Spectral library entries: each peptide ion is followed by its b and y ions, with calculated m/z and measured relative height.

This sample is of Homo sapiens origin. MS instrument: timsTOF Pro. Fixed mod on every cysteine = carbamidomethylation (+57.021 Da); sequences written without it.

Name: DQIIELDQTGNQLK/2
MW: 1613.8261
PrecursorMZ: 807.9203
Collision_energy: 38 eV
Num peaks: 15
244.093 53 b2
357.177 80 b3
470.261 69 b4
559.320 68 y5
599.304 25 b5
660.367 78 y6
712.388 29 b6
788.426 41 y7
827.415 100 b7
903.453 78 y8
955.473 50 b8
1016.537 68 y9
1145.580 24 y10
1258.664 59 y11
1371.748 21 y12

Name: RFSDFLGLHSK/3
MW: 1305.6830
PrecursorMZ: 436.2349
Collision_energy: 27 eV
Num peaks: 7
371.204 89 y3
391.209 97 b3
506.236 89 b4
541.309 100 y5
653.304 87 b5
654.393 76 y6
823.410 69 b7

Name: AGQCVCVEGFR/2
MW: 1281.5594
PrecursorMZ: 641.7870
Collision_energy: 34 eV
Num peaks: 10
257.124 62 b3
379.209 55 y3
508.251 55 y4
516.224 72 b5
607.320 66 y5
767.350 100 y6
866.419 68 y7
1026.450 53 y8
1154.508 15 y9
1211.530 29 y10

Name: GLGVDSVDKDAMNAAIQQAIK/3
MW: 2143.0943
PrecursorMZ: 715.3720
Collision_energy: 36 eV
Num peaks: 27
228.134 35 b3
260.197 57 y2
459.293 53 y4
529.262 53 b6
587.351 49 y5
628.330 55 b7
687.322 100 b14^2
700.435 81 y6
701.380 79 y13^2
722.840 69 b15^2
743.357 28 b8
758.893 27 y14^2
771.472 72 y7
808.427 32 y15^2
842.509 41 y8
851.943 62 y16^2
909.457 70 y17^2
956.552 38 y9
986.479 16 b10
987.502 70 y19^2
1057.516 65 b11
1087.593 40 y10
1158.630 30 y11
1188.557 31 b12
1273.657 33 y12
1373.637 45 b14
1401.752 24 y13

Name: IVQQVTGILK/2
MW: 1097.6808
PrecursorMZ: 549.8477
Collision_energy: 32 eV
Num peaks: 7
373.281 34 y3
430.302 66 y4
469.277 12 b4
531.350 43 y5
630.419 100 y6
758.477 21 y7
886.536 40 y8

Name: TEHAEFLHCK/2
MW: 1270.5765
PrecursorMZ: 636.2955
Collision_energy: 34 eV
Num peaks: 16
231.098 26 b2
307.143 30 y2
368.156 100 b3
439.194 17 b4
444.202 18 y3
557.286 41 y4
568.236 50 b5
704.355 30 y5
715.305 34 b6
828.389 34 b7
833.397 53 y6
904.435 79 y7
965.448 21 b8
1041.493 41 y8
1125.478 30 b9
1170.536 21 y9

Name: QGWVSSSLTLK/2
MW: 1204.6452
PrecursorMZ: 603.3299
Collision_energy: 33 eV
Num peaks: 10
361.245 74 y3
372.167 58 b3
471.235 39 b4
474.329 23 y4
561.361 35 y5
648.393 33 y6
735.425 100 y7
834.493 44 y8
1020.572 33 y9
1077.594 26 y10